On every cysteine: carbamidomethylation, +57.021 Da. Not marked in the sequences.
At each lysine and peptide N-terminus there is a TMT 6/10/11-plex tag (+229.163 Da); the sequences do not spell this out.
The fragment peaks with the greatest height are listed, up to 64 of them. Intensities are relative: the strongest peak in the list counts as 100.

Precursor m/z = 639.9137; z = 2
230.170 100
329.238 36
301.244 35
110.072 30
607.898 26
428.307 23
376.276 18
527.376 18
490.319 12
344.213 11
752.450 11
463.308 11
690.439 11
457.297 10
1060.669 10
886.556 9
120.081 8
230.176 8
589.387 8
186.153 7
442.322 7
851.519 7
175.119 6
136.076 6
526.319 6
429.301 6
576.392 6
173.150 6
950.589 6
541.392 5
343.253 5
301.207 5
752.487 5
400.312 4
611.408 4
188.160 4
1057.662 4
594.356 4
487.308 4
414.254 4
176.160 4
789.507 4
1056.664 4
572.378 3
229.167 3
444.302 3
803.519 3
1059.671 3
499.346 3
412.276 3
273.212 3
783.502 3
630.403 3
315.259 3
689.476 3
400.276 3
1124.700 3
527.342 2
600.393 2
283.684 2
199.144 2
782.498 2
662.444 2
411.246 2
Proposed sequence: VVVYVNK
Match confidence: confident
PTMs: only the fixed ones; Formula: C55[13C]8H105N11[15N]2O14; Calculated mass: 1277.8113 Da; Error: +1.2 ppm; Matched intensity: 52%; Bond coverage: 6 of 6; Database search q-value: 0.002; Protein: Elongation factor Tu, mitochondrial (TUFM, P49411); Residues: 179-185; Observed mass: 1277.813 Da; Peptide ends: one end was not made by the enzyme
Peak annotations:
y1: 376.276
y2: 490.319
y3: 589.387
y4: 752.450
y5: 851.519
y6: 950.589
b1: 329.238
b2: 428.307
b3: 527.376
b4: 690.439
b5: 789.507
a1: 301.244
a2: 400.312
a4: 662.444
immonium Y: 136.076
whole tag: 230.170

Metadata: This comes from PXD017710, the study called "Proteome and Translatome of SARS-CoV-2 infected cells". The sample material stems from Homo sapiens. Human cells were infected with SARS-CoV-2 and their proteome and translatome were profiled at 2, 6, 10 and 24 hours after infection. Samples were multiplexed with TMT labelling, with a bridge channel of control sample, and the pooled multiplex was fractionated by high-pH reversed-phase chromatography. Sample details: run type: fraction series; material: cells; fraction: 7. Proteins were cut into peptides with trypsin. The mass spectrometer used was Q Exactive HF, with HCD as the fragmentation method.